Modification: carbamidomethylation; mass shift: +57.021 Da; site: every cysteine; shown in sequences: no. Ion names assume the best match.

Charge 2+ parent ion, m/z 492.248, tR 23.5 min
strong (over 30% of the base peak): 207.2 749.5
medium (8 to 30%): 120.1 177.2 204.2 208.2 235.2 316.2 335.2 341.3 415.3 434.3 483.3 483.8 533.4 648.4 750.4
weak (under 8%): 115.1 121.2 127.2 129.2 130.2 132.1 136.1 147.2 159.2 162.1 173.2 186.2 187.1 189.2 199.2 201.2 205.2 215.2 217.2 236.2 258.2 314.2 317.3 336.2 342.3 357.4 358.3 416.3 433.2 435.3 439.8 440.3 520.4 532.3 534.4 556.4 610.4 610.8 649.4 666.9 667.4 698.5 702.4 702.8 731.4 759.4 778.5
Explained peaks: y1 +K = 147.2, y2 +G = 204.2, y3 +M = 335.2, y4 +V = 434.3, y5 +V = 533.4, y6 +D = 648.4, y7 +T = 749.5, b2 +SF = 235.2, b3 +T = 336.2, b6 +DVV = 649.4, y1-H2O = 129.2, y2-H2O = 186.2, y2-NH3 = 187.1, y7-H2O = 731.4, b2-H2O = 217.2, b4-H2O = 433.2, b5-H2O = 532.3, a2 = 207.2, precursor-H2O²⁺ = 483.3, immonium F = 120.1, y4 M+1 = 435.3, y5 M+1 = 534.4, y7 M+1 = 750.4
Call: SFTDVVMGK
Confidence: very strong
Other candidates: n/a
Mods: none; Source protein: Branched-chain-amino-acid aminotransferase (ilvE, A9A1W7); Species: Nitrosopumilus maritimus; Precursor neutral mass: 982.481 Da

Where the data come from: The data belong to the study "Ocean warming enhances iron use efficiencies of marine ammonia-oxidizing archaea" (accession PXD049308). Organism: Nitrosopumilus maritimus SCM1. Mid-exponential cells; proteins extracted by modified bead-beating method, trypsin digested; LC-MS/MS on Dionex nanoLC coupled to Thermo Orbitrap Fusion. Sample conditions: strain: SCM1; material: whole cells; medium: trace metal clean medium with 1 mM ammonia. Peptides were generated by digestion with trypsin. Mass spectrometer used: Orbitrap Fusion. Fragment masses are of low resolution, good to about 0.5 m/z.